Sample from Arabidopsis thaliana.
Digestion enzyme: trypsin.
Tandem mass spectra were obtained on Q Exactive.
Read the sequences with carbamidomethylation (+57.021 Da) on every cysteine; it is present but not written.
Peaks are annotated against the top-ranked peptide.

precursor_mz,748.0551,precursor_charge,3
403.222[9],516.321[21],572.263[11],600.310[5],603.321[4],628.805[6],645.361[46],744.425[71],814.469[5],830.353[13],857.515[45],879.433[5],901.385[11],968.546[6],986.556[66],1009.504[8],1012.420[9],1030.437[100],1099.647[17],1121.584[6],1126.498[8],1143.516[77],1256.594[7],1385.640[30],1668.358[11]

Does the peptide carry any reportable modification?
No, none.

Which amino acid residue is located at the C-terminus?
R, that is, arginine.

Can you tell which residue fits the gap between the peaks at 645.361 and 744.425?
Observed difference: 99.064. Matching residue: valine (V). Residue mass: 99.068.

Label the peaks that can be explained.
{"y4": 516.321, "y5": 645.361, "y6": 744.425, "y7": 857.515, "y8": 986.556, "y9": 1099.647, "b5": 600.310, "b7": 830.353, "b8": 901.385, "b9": 1030.437, "b10": 1143.516, "b10++": 572.263, "b11": 1256.594, "b11++": 628.805, "b12": 1385.640, "y8-H2O": 968.546, "b9-H2O": 1012.420, "b10-NH3": 1126.498, "parent++": 1121.584}

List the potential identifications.
1. KEDQVDDAELLELVELEVR | 0.99